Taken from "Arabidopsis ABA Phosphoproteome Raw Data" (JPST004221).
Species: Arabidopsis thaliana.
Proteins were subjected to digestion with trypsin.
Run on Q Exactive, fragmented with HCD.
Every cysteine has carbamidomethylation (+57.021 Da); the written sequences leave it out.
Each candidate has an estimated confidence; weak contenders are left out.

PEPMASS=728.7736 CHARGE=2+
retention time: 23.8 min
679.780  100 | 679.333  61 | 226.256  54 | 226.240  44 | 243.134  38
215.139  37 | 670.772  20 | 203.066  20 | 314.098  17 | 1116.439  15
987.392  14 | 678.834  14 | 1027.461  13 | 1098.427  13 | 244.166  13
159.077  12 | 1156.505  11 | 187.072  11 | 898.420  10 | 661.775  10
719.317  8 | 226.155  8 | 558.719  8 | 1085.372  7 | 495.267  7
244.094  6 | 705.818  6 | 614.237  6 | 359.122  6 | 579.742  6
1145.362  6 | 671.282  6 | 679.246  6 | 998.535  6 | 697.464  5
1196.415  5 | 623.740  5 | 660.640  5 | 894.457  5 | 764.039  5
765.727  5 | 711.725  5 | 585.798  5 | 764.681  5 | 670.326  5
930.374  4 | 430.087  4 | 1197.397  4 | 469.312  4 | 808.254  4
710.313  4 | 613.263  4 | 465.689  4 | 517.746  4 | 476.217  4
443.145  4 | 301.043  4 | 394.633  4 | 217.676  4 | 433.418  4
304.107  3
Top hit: LEEGPKEDEES[+79.9663]D
Probability correct: 0.99
PTMs: phosphorylation on S11; Monoisotopic mass: 1455.5290 Da; Share of listed intensity explained: 46%; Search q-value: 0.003; Neutral mass: 1455.533 Da; Termini: one end was not made by the enzyme
Identified fragments:
mz,ion
301.04,y(2)
430.09,y(3)
1085.37,y(9)
243.13,b(2)
898.42,b(8)
1027.46,b(9)
1156.51,b(10)
203.07,y(2)-H3PO4
930.37,y(8)-H3PO4
465.69,y(8)-H3PO4^2
987.39,y(9)-H3PO4
1116.44,y(10)-H3PO4
1196.42,y(10)-H2O
1197.40,y(10)-NH3
558.72,y(10)-H3PO4^2
613.26,b(11)-H3PO4^2
215.14,a(2)
679.78,p-H3PO4^2
159.08,internal EG-CO
187.07,internal EG
226.16,internal PK